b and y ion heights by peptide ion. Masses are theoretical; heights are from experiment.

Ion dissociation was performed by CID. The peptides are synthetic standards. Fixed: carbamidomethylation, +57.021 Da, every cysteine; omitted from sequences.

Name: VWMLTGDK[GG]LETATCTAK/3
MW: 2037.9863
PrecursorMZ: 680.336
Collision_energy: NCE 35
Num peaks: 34
286.155 20 b2
319.198 2 y3
326.160 1 y6^2+
376.684 2 y7^2+
417.195 9 b3
441.205 2 y8^2+
479.228 4 y4
497.747 3 y9^2+
523.260 3 b8^2+
530.280 8 b4
579.802 3 b9^2+
580.276 16 y5
618.816 6 y10^2+
631.327 13 b5
644.324 16 b10^2+
651.313 16 y6
688.349 2 b6
694.848 4 b11^2+
704.840 16 y12^2+
730.366 6 b12^2+
752.361 14 y7
755.364 35 y13^2+
780.890 3 b13^2+
803.376 14 b7
811.906 31 y14^2+
860.905 3 b14^2+
877.427 100 y15^2+
881.403 10 y8
911.429 6 b15^2+
946.948 4 b16^2+
970.466 8 y16^2+
994.487 3 y9
1045.514 2 b8
1158.598 2 b9

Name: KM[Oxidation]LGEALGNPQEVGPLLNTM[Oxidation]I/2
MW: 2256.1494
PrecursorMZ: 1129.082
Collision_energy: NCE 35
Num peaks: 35
380.185 4 y3
494.228 7 y4
575.286 3 b5
578.295 2 b11^2+
607.312 7 y5
646.323 5 b6
720.396 1 y6
759.407 18 b7
816.428 8 b8
817.449 21 y7
825.930 2 b16^2+
874.470 86 y8
882.472 4 b17^2+
930.471 64 b9
939.493 7 b18^2+
973.539 23 y9
990.017 9 b19^2+
1027.524 3 b10
1063.535 15 b20^2+
1102.581 11 y10
1155.583 11 b11
1230.640 2 y11
1284.625 24 b12
1327.693 58 y12
1383.694 100 b13
1440.715 19 b14
1441.736 19 y13
1498.757 13 y14
1537.768 1 b15
1611.841 4 y15
1650.852 11 b16
1682.878 3 y16
1763.936 16 b17
1868.942 1 y18
1877.979 5 b18

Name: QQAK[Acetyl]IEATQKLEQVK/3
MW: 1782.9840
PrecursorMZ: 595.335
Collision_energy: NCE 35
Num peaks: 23
246.181 1 y2
257.124 1 b2
328.162 11 b3
370.701 1 b6^2+
372.734 3 y6^2+
374.240 2 y3
436.764 1 y7^2+
487.287 7 y8^2+
503.282 4 y4
522.806 30 y9^2+
587.327 64 y10^2+
616.366 9 y5
643.869 100 y11^2+
728.922 20 y12^2+
744.461 6 y6
764.441 38 y13^2+
769.912 1 b13^2+
811.431 2 b7
819.446 4 b14^2+
828.470 1 y14^2+
872.520 2 y7
973.568 2 y8
1044.605 1 y9

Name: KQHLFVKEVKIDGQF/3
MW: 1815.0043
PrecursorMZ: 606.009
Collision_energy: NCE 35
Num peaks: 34
257.161 2 b2
294.145 2 y2
327.690 2 b5^2+
351.166 1 y3
354.190 3 y6^2+
377.224 3 b6^2+
394.220 6 b3
403.724 3 y7^2+
441.271 11 b7^2+
466.193 3 y4
468.245 1 y8^2+
505.793 8 b8^2+
507.304 8 b4
532.293 13 y9^2+
555.327 11 b9^2+
579.277 7 y5
581.827 8 y10^2+
619.374 2 b10^2+
654.372 6 b5
655.361 4 y11^2+
675.916 5 b11^2+
707.372 7 y6
711.903 5 y12^2+
733.430 16 b12^2+
753.441 14 b6
761.941 10 b13^2+
780.433 5 y13^2+
806.441 7 y7
825.970 100 b14^2+
844.462 22 y14^2+
881.536 3 b7
935.483 9 y8
1063.578 2 y9
1109.647 1 b9

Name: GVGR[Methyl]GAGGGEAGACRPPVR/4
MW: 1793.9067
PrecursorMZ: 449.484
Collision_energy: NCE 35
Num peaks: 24
157.097 2 b2
328.512 4 y9^3+
342.183 1 b9^2+
384.235 2 b4
392.716 6 y6^2+
406.704 8 b10^2+
409.540 1 y12^3+
428.235 8 y7^2+
441.257 2 b5
442.223 4 b11^2+
443.214 2 b15^3+
456.745 13 y8^2+
468.293 1 y4
492.264 23 y9^2+
512.294 3 b6
540.939 7 b18^3+
546.946 100 y17^3+
556.785 5 y10^2+
569.315 2 b7
585.296 5 y11^2+
613.807 3 y12^2+
626.337 2 b8
642.317 4 y13^2+
683.358 1 b9

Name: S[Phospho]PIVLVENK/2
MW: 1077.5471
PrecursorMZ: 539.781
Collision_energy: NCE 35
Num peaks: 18
245.137 4 y4^2+
261.156 16 y2
265.058 5 b2
301.679 14 y5^2+
351.213 9 y6^2+
378.142 35 b3
390.198 26 y3
407.755 8 y7^2+
456.282 9 y8^2+
477.211 48 b4
489.267 33 y4
590.295 10 b5
602.351 100 y5
689.363 15 b6
701.419 51 y6
814.503 11 y7
818.406 8 b7
932.449 4 b8

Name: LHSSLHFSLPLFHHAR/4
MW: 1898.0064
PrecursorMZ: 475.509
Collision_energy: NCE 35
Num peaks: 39
175.119 5 y1
192.111 2 y3^2+
223.119 3 y5^3+
225.791 3 b6^3+
246.156 5 y2
251.150 16 b2
260.641 11 y4^2+
334.175 5 y5^2+
338.182 15 b3
341.519 3 b9^3+
359.870 3 y9^3+
383.215 13 y3
390.717 3 y6^2+
408.893 5 y10^3+
411.716 6 b7^2+
425.214 3 b4
439.243 26 y7^2+
455.233 47 b8^2+
460.587 3 b12^3+
492.274 2 y12^3+
495.785 5 y8^2+
506.273 3 b13^3+
511.775 34 b9^2+
520.274 10 y4
521.284 6 y13^3+
538.298 6 b5
539.301 21 y9^2+
550.295 100 y14^3+
560.301 5 b10^2+
595.981 15 y15^3+
612.835 37 y10^2+
616.843 8 b11^2+
667.342 6 y5
675.357 3 b6
681.365 5 y11^2+
690.377 3 b12^2+
780.426 2 y6
877.479 3 y7
909.458 6 b8

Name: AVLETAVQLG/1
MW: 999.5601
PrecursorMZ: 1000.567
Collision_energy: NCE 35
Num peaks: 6
514.287 1 b5
585.324 10 b6
684.393 25 b7
812.451 25 b8
830.462 2 y8
925.535 100 b9